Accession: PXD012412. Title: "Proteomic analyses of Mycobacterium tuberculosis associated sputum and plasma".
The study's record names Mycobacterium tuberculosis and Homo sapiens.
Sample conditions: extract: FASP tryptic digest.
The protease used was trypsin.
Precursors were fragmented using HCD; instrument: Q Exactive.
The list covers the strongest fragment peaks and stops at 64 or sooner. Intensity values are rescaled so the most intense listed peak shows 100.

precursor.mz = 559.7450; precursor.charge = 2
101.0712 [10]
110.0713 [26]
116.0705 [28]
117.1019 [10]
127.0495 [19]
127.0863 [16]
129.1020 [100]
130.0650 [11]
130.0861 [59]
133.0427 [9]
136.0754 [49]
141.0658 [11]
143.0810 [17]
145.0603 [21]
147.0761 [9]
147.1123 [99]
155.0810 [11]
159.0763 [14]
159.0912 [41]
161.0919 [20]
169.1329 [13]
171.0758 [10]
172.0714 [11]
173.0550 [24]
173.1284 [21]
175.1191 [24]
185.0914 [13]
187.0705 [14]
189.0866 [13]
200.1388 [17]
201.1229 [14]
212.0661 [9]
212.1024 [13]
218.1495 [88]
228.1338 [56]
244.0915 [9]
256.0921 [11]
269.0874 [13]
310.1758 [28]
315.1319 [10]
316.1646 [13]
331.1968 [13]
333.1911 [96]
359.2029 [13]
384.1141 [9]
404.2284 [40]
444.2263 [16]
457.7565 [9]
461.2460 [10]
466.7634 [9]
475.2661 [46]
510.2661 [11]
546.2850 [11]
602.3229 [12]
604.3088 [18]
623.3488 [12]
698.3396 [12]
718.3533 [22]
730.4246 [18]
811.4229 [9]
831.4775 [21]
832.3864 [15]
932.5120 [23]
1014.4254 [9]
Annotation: y1 147.1123, y2 218.1495, y3 404.2284, y4 475.2661, y5 604.3088, y6 718.3533, y7 832.3864, b2 173.0550, y1-18 129.1020, y1-17 130.0861, y2-18 200.1388, y2-17 201.1229, b3-18 269.0874, b4-17 384.1141, a2 145.0603, NEA internal 315.1319, immonium W 159.0912
Match: DGNNNEAWAK - near certain, 99%
Modifications: none
Chemical formula: C46H67N15O18
Calculated mass: 1117.4789 Da
Intensity explained: 44%
Bonds covered: 8 of 9
Order taken from the database: D1-G2